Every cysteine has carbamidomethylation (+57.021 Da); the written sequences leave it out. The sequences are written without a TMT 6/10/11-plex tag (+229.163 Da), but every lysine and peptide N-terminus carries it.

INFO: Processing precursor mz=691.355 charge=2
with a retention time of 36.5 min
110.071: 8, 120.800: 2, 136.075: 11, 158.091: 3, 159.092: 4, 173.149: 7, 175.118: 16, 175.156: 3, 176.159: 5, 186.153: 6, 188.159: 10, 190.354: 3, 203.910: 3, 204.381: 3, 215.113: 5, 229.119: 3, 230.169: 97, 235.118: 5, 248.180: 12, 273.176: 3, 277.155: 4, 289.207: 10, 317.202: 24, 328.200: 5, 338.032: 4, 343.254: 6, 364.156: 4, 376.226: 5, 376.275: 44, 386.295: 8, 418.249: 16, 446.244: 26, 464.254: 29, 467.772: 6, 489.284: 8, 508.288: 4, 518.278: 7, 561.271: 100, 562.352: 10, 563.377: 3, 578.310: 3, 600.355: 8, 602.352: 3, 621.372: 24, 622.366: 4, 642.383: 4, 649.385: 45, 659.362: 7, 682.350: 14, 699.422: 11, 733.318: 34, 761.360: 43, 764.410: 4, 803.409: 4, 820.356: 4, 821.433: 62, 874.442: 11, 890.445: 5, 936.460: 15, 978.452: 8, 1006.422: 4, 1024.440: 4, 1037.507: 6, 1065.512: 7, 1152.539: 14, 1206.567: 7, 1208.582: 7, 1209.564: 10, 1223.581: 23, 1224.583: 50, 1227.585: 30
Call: SEN(+0.98)GDSWK (99%)
Modified residues: deamidation on N3
Elemental formula: C54[13C]8H94N12[15N]2O21
Share of listed intensity explained: 51%
Bonds covered: 7 of 7
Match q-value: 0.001
Observed mass: 1380.695 Da
Residues whose order the peaks leave open: none
Matched peaks: W immonium 159.09, intact tag 230.17, a(1) 289.21, b(1) 317.20, y(1) 376.28, a(2) 418.25, b(2) 446.24, b(3) 561.27, y(2) 562.35, y(3) 649.39, precursor-18^2 682.35, b(5) 733.32, y(4) 764.41, b(6) 820.36, y(5) 821.43, y(6) 936.46, b(7) 1006.42, y(7) 1065.51

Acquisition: Species listed for the study: Homo sapiens and Mus musculus. Sample conditions: method: TMT isobaric labelling, high pH reversed-phase fractionation, nanoLC-MS/MS DDA; fraction: fraction 7. Cleavage enzyme: trypsin. Peptide fragmentation: HCD.